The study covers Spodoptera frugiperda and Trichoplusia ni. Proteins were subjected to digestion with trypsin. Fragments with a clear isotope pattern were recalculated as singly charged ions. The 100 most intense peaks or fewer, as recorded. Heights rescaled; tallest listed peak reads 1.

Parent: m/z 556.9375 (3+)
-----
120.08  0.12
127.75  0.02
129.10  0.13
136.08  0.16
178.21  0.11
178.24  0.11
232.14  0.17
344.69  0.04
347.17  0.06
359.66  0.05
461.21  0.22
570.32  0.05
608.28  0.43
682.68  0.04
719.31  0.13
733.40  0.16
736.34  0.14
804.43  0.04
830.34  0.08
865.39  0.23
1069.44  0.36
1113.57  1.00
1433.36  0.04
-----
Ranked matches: {"VKLDNYAEQFNDGR": 0.99}
Chemical formula: C72H109N21O25
Monoisotopic mass: 1667.7903 Da
Error: +0.2 ppm
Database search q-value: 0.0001
Order taken from the database: V1-N5, G13-R14
Fragment annotation: 608.28: y5+, 865.39: y7+, 461.21: y4+, 232.14: y2+, 733.40: b6+, 136.08: immonium Y, 736.34: y6+, 719.31: y6-NH3+, 120.08: immonium F, 347.17: y3+, 359.66: y6-H2O++, 570.32: b5+, 804.43: b7+